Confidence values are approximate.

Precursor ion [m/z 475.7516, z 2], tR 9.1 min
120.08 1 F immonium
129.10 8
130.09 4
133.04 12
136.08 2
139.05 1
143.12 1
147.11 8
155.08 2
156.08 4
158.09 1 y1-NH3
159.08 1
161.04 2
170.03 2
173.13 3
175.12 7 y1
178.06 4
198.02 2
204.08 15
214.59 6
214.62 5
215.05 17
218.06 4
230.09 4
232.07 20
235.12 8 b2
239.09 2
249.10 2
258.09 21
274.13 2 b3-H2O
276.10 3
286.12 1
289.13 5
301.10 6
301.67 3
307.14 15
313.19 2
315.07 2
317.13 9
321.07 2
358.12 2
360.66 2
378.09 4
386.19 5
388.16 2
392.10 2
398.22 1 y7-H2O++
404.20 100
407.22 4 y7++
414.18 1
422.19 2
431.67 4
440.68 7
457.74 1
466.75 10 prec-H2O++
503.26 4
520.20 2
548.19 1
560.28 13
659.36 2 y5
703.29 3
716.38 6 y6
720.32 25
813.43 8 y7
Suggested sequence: HPGTFHVR
Match confidence: tentative, 60%
Neutral mass: 949.489 Da

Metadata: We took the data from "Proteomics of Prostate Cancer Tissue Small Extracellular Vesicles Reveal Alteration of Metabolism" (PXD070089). In terms of species, the sample is from Mus musculus. The study compares the proteome of small extracellular vesicles isolated from orthotopic prostate tumours in nude mice with those from normal prostate tissue, to find metabolic changes linked to prostate cancer. Tumours came from implanted luciferase-labelled prostate cancer cells, and tissues were harvested after four weeks. The digest was prepared with trypsin. The spectra come from Q Exactive HF, and fragmentation was by HCD.